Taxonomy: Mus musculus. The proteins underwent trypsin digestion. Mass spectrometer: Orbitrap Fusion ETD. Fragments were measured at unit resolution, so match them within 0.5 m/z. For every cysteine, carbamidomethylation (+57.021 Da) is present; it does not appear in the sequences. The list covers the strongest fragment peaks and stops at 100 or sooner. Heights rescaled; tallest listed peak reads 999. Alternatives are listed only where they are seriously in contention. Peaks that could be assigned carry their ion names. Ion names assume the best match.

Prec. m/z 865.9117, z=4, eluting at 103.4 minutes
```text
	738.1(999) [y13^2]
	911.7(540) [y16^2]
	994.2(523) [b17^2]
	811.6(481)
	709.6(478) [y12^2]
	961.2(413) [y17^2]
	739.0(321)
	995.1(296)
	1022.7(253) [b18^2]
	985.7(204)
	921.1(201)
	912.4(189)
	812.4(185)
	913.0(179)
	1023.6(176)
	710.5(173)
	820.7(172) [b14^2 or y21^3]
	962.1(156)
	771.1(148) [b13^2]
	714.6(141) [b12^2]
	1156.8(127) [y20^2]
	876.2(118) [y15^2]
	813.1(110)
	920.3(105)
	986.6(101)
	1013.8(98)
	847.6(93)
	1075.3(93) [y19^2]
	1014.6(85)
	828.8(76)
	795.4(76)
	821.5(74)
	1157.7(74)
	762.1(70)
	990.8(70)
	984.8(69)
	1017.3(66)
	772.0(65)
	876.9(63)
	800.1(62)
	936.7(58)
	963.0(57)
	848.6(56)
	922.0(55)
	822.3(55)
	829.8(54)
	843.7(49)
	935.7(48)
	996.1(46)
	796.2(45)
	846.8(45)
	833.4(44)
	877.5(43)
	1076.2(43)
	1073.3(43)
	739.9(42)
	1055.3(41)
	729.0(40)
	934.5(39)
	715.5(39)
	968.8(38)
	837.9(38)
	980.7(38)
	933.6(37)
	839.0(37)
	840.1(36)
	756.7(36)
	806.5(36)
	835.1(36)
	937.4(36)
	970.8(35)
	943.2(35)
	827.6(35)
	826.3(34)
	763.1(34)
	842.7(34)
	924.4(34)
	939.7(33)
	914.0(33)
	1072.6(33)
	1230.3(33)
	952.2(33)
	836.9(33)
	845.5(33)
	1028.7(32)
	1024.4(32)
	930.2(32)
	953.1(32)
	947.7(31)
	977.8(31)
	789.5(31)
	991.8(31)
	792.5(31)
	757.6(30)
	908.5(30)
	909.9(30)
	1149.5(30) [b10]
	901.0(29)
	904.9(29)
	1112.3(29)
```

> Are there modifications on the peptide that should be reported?
No, none.

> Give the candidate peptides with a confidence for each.
- NMAKDVQNTFYDIVAEFGPMEHTQAVDYVK (0.99)

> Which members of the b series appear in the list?
b10, b12, b13, b17 and b18.